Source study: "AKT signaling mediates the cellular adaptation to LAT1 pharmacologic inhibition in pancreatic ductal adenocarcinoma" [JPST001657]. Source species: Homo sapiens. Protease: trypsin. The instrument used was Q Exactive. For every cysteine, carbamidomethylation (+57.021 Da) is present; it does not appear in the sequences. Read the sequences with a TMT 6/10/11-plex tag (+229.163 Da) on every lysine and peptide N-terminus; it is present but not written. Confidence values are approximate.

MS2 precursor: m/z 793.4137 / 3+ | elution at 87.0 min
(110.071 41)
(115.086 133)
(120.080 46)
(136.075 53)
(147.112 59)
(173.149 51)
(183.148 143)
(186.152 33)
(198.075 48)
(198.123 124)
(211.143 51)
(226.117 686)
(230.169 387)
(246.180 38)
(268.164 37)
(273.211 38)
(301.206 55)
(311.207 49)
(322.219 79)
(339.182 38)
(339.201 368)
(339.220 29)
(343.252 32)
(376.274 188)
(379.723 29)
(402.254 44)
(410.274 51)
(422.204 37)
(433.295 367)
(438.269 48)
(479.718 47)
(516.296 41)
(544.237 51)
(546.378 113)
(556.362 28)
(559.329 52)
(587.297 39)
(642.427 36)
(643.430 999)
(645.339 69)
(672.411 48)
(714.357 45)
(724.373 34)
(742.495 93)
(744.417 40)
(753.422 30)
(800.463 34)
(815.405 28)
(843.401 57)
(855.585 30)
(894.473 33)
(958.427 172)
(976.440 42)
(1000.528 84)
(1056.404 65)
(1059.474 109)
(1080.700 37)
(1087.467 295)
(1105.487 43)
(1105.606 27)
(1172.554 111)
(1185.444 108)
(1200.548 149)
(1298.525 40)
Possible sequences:
1) ATNES[+79.9663]EDEIPQLVPIGK, probability 0.99
Modifications: phosphorylation on S5; Chemical formula: C95[13C]8H171N22[15N]2O37P; Precursor mass error: +0.4 ppm; Bonds covered: 13 of 16; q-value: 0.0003; Protein: Ribosomal L1 domain-containing protein 1 (RSL1D1, O76021); Protein positions: 357-373; Species: Homo sapiens; Measured neutral mass: 2377.219 Da; Stretches of unproven order: S5-D7, P10-Q11
Fragment ions: internal IP-CO at 183.15; internal PQ-CO at 198.12; internal IP at 211.14; internal PQ at 226.12; tag ion at 230.17; internal PIG at 268.16; a1 at 273.21; b1 at 301.21; y4 2+ at 322.22; internal IPQ at 339.20; y1 at 376.27; b2 at 402.25; y2 at 433.30; internal PQLV at 438.27; b3 at 516.30; y3 at 546.38; y4 at 643.43; b4 at 645.34; b5-H3PO4 at 714.36; y5 at 742.50; b6-H3PO4 at 843.40; y6 at 855.59; b7-H3PO4 at 958.43; b7 at 1056.40; y8 at 1080.70; b8-H3PO4 at 1087.47; b8 at 1185.44; b9-H3PO4 at 1200.55; b9 at 1298.53